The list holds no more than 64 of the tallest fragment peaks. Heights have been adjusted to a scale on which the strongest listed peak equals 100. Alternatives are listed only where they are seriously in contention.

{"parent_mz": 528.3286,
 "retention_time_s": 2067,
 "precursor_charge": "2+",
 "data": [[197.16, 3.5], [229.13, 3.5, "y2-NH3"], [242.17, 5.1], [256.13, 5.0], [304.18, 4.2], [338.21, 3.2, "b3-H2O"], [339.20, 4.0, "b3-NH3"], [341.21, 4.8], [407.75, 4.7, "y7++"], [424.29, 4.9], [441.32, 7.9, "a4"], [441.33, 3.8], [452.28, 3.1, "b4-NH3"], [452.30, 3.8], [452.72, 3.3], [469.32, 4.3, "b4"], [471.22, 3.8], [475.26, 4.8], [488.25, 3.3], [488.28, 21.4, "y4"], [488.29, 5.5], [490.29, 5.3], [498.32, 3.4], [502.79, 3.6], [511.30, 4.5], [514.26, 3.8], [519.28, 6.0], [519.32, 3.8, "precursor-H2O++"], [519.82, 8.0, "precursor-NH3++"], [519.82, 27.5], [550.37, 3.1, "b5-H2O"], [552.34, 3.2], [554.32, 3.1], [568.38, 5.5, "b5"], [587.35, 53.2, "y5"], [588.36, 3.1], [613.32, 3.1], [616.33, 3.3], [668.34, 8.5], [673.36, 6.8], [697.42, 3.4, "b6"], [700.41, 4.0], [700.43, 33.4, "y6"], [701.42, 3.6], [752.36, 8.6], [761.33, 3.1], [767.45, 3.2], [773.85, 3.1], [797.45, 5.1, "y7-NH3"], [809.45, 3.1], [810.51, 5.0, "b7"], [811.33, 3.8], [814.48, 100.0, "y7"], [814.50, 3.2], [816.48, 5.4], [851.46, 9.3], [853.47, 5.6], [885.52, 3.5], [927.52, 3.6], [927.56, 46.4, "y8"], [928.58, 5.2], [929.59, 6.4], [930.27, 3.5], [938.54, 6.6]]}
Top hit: KLNIVEIAR
P(correct): 99%
PTMs: none | Chemical formula: C47H86N14O13 | Cleavages seen: 7 of 8 | Order taken from the database: A8-R9

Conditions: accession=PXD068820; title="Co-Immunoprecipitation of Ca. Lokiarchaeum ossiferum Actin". Sample organism: Candidatus Lokiarchaeum ossiferum. Experimental condition: material: formaldehyde-crosslinked cell lysate; treatment: anti-Lokiactin antibody pull-down; extract: immunoprecipitation, on-bead digest. Protein cleavage by trypsin. Instrument used: timsTOF HT.